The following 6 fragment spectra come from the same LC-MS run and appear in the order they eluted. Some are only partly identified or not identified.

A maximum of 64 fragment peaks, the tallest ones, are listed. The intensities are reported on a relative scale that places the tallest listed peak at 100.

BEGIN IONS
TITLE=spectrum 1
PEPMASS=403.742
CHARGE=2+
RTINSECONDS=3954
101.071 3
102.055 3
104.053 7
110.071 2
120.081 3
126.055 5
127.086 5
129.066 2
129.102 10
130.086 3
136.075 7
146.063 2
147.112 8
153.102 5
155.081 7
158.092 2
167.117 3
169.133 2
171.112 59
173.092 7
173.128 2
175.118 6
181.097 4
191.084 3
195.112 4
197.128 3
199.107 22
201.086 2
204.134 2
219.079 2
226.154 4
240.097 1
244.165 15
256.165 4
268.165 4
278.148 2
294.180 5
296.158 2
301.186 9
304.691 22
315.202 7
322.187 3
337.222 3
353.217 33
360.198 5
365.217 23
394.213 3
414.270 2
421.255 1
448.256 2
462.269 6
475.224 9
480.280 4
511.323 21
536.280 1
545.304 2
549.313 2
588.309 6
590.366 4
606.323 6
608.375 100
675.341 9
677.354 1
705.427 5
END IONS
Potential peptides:
1. TPPPVAPK [99%]
Modified residues: none | Calculated mass: 805.4698 Da | Explained intensity: 72% | Neutral mass: 805.469 Da | Residues whose order the peaks leave open: none
Fragment annotation:
ion	m/z
y1-H2O	129.102
y1-NH3	130.086
y1	147.112
internal-PP-CO	167.117
internal-PV-CO	169.133
a2	171.112
b2-H2O	181.097
internal-PP	195.112
internal-PV	197.128
b2	199.107
y2-H2O	226.154
y2	244.165
y5^2	256.165
a3	268.165
b3-H2O	278.148
internal-PPV	294.180
b3	296.158
y6^2	304.691
y3	315.202
y7^2	353.217
internal-PPVA	365.217
y4	414.270
internal-PPPVA	462.269
y5	511.323
b6-H2O	545.304
y6	608.375
y7	705.427

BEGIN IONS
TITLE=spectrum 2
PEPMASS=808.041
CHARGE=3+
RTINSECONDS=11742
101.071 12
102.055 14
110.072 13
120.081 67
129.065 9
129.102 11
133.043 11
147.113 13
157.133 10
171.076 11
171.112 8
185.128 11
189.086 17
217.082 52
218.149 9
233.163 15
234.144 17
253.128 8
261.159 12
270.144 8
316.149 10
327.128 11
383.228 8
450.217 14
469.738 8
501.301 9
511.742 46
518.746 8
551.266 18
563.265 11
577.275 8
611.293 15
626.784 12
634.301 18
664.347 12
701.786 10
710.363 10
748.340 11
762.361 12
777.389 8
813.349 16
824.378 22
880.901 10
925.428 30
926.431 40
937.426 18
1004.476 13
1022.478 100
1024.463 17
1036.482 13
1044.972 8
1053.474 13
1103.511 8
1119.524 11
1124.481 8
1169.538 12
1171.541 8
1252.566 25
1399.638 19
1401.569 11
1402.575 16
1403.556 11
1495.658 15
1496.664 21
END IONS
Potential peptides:
1. TDVC(cam)TVHLPNDFPTC(cam)LTSESK with an M+1 precursor [90%]
Modified residues: carbamidomethylation on C4 and carbamidomethylation on C15 | Calculated mass: 2420.0988 Da | Explained intensity: 66% | Neutral mass: 2421.101 Da (M+1 peak) | Residues whose order the peaks leave open: T1-D2, C4-H7, P9-D11, S18-E19
Fragment annotation:
ion	m/z
E immonium	102.055
H immonium	110.072
F immonium	120.081
y1-H2O	129.102
C(cam) immonium	133.043
y1	147.113
a2	189.086
b2	217.082
y2	234.144
b3	316.149
internal-PND	327.128
y4	450.217
y9^2	511.742
y5	551.266
b11^2	626.784
y6	664.347
y13^2	748.340
b7	813.349
y7	824.378
y8	925.428
b8	926.431
y9-H2O	1004.476
y9	1022.478
y18-NH3^2	1044.972
y18^2	1053.474
b10-H2O	1119.524
y10	1169.538
b11	1252.566
b12	1399.638
y13	1495.658
b13	1496.664

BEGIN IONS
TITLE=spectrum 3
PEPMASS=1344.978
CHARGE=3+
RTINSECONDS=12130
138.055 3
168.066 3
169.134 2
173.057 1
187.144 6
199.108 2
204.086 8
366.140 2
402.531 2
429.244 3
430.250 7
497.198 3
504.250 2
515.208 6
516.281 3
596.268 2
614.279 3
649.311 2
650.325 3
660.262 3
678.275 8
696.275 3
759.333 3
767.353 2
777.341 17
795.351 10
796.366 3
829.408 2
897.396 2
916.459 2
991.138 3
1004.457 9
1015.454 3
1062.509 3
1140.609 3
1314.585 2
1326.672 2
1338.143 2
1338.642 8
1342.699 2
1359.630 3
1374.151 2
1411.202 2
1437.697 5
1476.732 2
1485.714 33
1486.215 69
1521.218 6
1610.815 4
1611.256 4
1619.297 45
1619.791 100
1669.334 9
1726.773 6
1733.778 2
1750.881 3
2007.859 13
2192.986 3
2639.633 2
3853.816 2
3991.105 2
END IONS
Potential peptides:
1. GSESATYVPVAPPTPAWQPEIKPEPAWHDQ(deam)DETSSVK [60%]
Neutral mass: 4031.912 Da
Fragment annotation:
ion	m/z
internal-PT	199.108
b6-H2O	515.208
y6	650.325
b7-H2O	678.275
b7	696.275
b8-H2O	777.341
b8	795.351
b11	1062.509
y11-H2O	1314.585
y23^2	1338.642
y25^2	1437.697
y26^2	1486.215
y29-H2O^2	1610.815
y29-NH3^2	1611.256
y29^2	1619.791
y30^2	1669.334
y15	1726.773
y31^2	1750.881

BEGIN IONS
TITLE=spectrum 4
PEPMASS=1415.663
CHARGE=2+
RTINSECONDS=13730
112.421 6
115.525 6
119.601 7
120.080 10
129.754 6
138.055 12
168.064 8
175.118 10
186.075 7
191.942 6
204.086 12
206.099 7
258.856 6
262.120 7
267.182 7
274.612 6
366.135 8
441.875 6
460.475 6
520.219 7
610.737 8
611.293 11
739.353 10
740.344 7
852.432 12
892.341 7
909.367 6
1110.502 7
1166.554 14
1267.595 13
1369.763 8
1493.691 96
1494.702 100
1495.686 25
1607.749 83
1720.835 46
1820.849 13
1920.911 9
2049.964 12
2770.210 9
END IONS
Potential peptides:
1. GAFNFDQETVINPETGEQIQSWYR with an M+1 precursor [90%]
Modified residues: none | Calculated mass: 2828.3042 Da | Explained intensity: 69% | Neutral mass: 2829.311 Da (M+1 peak) | Residues whose order the peaks leave open: G1-Q7, T9-V10, P13-E14, G16-Q18, S21-Y23
Fragment annotation:
ion	m/z
F immonium	120.080
y1	175.118
b5-NH3	520.219
y4	611.293
y5	739.353
y6	852.432
b8-NH3	892.341
b8	909.367
y9	1166.554
y10	1267.595
y12	1493.691
y12 13C	1494.702
y13	1607.749
y14	1720.835
y16	1920.911
y17	2049.964

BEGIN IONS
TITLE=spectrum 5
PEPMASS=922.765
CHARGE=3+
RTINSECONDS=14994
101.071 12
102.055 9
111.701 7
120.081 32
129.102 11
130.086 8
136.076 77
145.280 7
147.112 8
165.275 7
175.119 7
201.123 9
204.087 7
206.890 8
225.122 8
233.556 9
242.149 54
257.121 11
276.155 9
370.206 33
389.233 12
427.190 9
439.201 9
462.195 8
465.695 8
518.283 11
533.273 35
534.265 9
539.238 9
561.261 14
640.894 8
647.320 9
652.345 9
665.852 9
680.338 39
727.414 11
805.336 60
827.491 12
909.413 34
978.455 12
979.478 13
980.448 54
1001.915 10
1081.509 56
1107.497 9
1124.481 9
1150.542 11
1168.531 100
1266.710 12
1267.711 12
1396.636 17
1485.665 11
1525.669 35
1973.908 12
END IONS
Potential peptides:
1. IQQYFPSNYVEDISTADFEELEK with an M+1 precursor [85%]
Modified residues: none | Calculated mass: 2764.2756 Da | Explained intensity: 73% | Neutral mass: 2765.273 Da (M+1 peak) | Residues whose order the peaks leave open: I1-Q2, P6-N8, Y9-V10, D12-I13, D17-F18
Fragment annotation:
ion	m/z
Q immonium	101.071
E immonium	102.055
F immonium	120.081
y1-H2O	129.102
y1-NH3	130.086
Y immonium	136.076
y1	147.112
internal-IS	201.123
b2-NH3	225.122
b2	242.149
internal-QQ	257.121
y2	276.155
b3	370.206
y3	389.233
internal-PSNY	462.195
y4	518.283
b4	533.273
internal-PSNYV	561.261
y5	647.320
a5	652.345
b5	680.338
y7	909.413
b8	978.455
y8	980.448
y9	1081.509
b9-NH3	1124.481
y10-H2O	1150.542
y10	1168.531
y12	1396.636
y13	1525.669

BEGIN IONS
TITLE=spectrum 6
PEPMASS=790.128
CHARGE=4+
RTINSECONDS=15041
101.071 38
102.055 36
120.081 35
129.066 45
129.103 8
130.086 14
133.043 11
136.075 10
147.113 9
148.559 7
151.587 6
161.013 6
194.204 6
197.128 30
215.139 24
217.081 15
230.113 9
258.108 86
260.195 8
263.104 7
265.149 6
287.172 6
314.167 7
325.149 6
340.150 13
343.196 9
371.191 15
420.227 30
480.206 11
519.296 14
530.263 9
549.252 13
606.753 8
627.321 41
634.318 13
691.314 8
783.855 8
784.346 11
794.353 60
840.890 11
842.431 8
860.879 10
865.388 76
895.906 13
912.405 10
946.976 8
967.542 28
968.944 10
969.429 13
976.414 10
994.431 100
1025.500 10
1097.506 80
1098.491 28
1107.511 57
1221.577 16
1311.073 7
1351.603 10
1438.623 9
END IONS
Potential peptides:
1. GAEISEENSEGGLHVDLAQIIEAC(cam)DVC(cam)LK with an M+1 precursor [90%]
Modified residues: carbamidomethylation on C24 and carbamidomethylation on C27 | Calculated mass: 3155.4751 Da | Explained intensity: 58% | Neutral mass: 3156.483 Da (M+1 peak) | Residues whose order the peaks leave open: G1-A2, S5-Q19
Fragment annotation:
ion	m/z
a2	101.071
E immonium	102.055
b2	129.066
y1-H2O	129.103
y1-NH3	130.086
C(cam) immonium	133.043
y1	147.113
internal-SE	217.081
a3	230.113
b3	258.108
y2	260.195
a4	343.196
b4	371.191
y3	420.227
y4	519.296
y5	634.318
y6	794.353
b17-NH3^2	860.879
y7	865.388
b18-H2O^2	895.906
b19^2	968.944
y8-H2O	976.414
y8	994.431
y9	1107.511
b25-NH3^2	1311.073

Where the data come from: Sample source (organism): Homo sapiens. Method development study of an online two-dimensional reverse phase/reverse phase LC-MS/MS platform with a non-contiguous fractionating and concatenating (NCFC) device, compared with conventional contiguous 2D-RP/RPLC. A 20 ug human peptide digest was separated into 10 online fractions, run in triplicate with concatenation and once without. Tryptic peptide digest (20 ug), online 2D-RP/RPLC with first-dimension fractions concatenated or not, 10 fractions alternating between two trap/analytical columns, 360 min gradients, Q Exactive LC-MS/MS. Sample conditions: fraction: 06. The digestion used trypsin. Fragmentation by HCD.